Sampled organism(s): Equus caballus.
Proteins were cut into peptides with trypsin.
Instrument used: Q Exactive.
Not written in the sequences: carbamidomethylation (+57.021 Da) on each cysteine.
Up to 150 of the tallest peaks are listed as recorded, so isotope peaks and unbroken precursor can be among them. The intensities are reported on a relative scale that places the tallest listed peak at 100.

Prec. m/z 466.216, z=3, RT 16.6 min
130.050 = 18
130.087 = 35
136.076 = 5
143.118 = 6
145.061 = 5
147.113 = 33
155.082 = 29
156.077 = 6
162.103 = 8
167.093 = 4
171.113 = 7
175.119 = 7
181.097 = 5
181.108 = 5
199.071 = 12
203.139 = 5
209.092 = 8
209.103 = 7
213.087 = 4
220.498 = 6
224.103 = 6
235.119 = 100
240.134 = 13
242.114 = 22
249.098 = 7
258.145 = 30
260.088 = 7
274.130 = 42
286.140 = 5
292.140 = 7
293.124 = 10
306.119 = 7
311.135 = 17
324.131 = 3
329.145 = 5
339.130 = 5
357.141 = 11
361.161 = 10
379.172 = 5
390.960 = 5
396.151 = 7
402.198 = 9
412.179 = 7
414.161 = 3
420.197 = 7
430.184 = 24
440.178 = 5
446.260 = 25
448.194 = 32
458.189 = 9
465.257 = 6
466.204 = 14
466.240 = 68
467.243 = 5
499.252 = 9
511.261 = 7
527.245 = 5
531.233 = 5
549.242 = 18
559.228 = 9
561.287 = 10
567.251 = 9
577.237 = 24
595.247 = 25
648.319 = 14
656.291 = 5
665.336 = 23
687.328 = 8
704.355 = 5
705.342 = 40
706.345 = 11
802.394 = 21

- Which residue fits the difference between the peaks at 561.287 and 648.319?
  gap=87.032; residue=serine (S); residue mass=87.032

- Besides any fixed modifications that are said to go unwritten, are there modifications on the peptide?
  Yes. Modification list: deamidation on Q13.

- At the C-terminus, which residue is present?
  K, that is, lysine.

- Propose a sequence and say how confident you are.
  HPGSSEPGSDGLQ(deam)K
Posterior probability: 0.95

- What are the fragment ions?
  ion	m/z
y1-NH3	130.09
internal GL-CO	143.12
internal GS	145.06
y1	147.11
internal PG	155.08
internal GL	171.11
internal PGS-H2O	224.10
b2	235.12
internal PGS	242.11
y2-H2O	258.15
internal GSD	260.09
b3-H2O	274.13
internal DGL	286.14
b3	292.14
internal PGSS	329.15
internal PGSD	357.14
b4-H2O	361.16
b4	379.17
internal PGSDG	414.16
y4	446.26
b5-H2O	448.19
internal PGSSE	458.19
internal PGSDGL	527.25
y5	561.29
a6	567.25
b6-H2O	577.24
b6	595.25
y6	648.32
y7-H2O	687.33
y7	705.34
y7 isotope	706.35
y8	802.39

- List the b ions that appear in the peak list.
  b2, b3, b4 and b6.

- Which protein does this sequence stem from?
  Fibrinogen A-alpha chain (O97641), residues 284 to 297 (other genes whose proteins hold it: 2).

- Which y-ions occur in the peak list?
  y1, y4, y5, y6, y7 and y8.

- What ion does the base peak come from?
  Peak at m/z 235.119, assigned b2: the first 2 residues (HP), charge 1+.